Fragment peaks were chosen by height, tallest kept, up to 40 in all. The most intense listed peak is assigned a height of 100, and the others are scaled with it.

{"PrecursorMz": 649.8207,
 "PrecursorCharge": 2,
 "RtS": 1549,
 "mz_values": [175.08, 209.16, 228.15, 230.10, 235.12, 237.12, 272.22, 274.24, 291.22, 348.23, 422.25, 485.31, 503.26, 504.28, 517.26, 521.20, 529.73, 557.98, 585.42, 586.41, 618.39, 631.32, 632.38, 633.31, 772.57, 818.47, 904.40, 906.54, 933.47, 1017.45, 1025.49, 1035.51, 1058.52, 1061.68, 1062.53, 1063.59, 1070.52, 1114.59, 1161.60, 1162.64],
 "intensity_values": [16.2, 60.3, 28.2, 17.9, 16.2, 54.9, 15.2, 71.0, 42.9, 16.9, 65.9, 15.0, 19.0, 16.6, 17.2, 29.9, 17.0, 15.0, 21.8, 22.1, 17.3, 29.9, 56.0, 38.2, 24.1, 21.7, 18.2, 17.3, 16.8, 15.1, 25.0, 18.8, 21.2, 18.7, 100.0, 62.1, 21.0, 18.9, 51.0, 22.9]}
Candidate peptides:
#1 HVEDLNTTDVR 99%
Modified residues: none
Elemental formula: C53H87N17O21
Theoretical neutral mass: 1297.6262 Da
Error: +0.5 ppm
Explained intensity: 43%
Bond coverage: 6 of 10
Neutral mass: 1297.627 Da
Order taken from the database: L5-D9
Peak annotations:
- 1062.53: y9
- 274.24: y2
- 1063.59: y9 isotope
- 209.16: a2
- 237.12: b2
- 1161.60: y10
- 1025.49: b9
- 1162.64: y10 isotope
- 818.47: y7
- 348.23: b3-H2O
- 933.47: y8
- 175.08: y1

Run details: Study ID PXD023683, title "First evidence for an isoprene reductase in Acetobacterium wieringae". Conditions of this sample: organism: enrichment culture (Acetobacterium wieringae and Comamonas sp.); material: cells; medium: H2/bicarbonate minimal medium; treatment: isoprene; time: 10 days. Digestion was done with trypsin. MS2 spectra: HCD, acquired on Orbitrap Fusion Lumos. Expect fragment mass errors of up to 0.5 m/z.